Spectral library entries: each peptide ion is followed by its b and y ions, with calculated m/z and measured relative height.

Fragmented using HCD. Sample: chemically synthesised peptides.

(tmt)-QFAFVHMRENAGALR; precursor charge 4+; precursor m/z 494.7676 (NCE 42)
120.081 999 F immonium
175.119 370 y1
244.153 10 y5^2
288.203 70 y2
358.229 689 b1
359.240 110 y3
385.533 90 y10^3
416.262 120 y4
443.746 70 y8^2
487.299 80 y5
505.297 649 b2
509.267 330 y9^2
576.334 619 b3
577.796 330 y10^2
601.342 70 y6
627.330 110 y11^2
700.864 70 y12^2
723.403 200 b4
730.384 90 y7
809.411 20 b12^2
809.917 20 y14^2
822.471 30 b5

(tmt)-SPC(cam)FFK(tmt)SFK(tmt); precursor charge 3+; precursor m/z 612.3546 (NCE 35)
317.202 500 b1
376.276 140 y1
484.321 60 y4^2
523.344 100 y2
557.855 80 y5^2
574.286 50 b3
610.376 210 y3
613.344 110 b6^2
631.389 100 y6^2
656.860 60 b7^2
711.404 90 y7^2
721.354 70 b4
730.394 40 b8^2
759.931 999 y8^2
868.422 40 b5
967.634 60 y4
1114.703 30 y5
1261.771 20 y6

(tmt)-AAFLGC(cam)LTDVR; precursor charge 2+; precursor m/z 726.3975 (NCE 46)
175.119 549 y1
274.187 999 y2
301.207 310 b1
372.244 380 b2
389.214 40 y3
519.313 370 b3
632.397 130 b4
689.418 160 b5
820.398 20 y7
849.449 70 b6
933.482 20 y8
1151.588 20 y10

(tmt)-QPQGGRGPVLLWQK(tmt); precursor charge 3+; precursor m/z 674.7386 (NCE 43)
358.229 999 b1
376.276 989 y1
427.246 110 b6^2
455.756 30 b7^2
504.334 420 y2
553.817 50 b9^2
583.340 130 b3
610.359 100 b10^2
640.362 70 b4
666.901 80 b11^2
690.414 360 y3
697.383 90 b5
720.438 40 y11^2
803.498 170 y4
832.994 320 y13^2
916.582 80 y5

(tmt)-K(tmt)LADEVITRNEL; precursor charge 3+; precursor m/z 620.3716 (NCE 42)
132.102 50 y1
261.145 10 y2
294.218 280 b1^2
350.760 220 b2^2
375.187 20 y3
386.278 160 b3^2
443.792 999 b4^2
508.313 979 b5^2
531.289 50 y4
557.847 769 b6^2
587.428 60 b1
614.389 310 b7^2
632.336 140 y5
664.913 90 b8^2
700.512 10 b2
745.420 130 y6
844.489 160 y7
886.576 30 b4
973.531 260 y8
1015.619 50 b5
1088.558 80 y9
1114.687 40 b6
1159.595 100 y10
1272.679 80 y11

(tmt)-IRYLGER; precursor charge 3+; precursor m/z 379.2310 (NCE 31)
175.119 749 y1
181.095 20 y3^2
237.637 20 y4^2
250.181 420 b2^2
304.162 70 y2
319.169 20 y5^2
331.713 70 b3^2
343.254 220 b1
361.183 999 y3
388.255 70 b4^2
397.219 80 y6^2
416.766 230 b5^2
474.267 470 y4
481.287 440 b6^2
637.330 320 y5

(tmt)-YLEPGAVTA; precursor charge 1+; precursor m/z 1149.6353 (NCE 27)
393.234 120 b1
506.318 170 b2
515.282 250 y6
635.360 999 b3
644.325 30 y7
732.413 30 b4
757.409 10 y8
789.434 50 b5
860.472 220 b6
959.540 280 b7
1060.588 90 b8

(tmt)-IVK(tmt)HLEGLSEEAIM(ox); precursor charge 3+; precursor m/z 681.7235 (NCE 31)
166.053 899 y1
279.137 320 y2
343.254 40 b1
350.174 40 y3
400.294 10 b3^2
442.323 20 b2
468.823 60 b4^2
525.365 70 b5^2
589.887 180 b6^2
618.397 90 b7^2
622.795 10 y11^2
674.939 240 b8^2
718.456 120 b9^2
782.977 220 b10^2
799.581 20 b3
847.498 679 b11^2
883.017 999 b12^2
939.559 120 b13^2

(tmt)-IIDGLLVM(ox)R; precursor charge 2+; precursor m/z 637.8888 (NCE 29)
175.119 200 y1
322.154 10 y2
343.254 370 b1
456.338 120 b2
571.365 999 b3
628.387 70 b4
704.412 589 y6
741.471 150 b5
819.439 100 y7
854.555 220 b6
932.523 240 y8
953.623 230 b7
1100.659 100 b8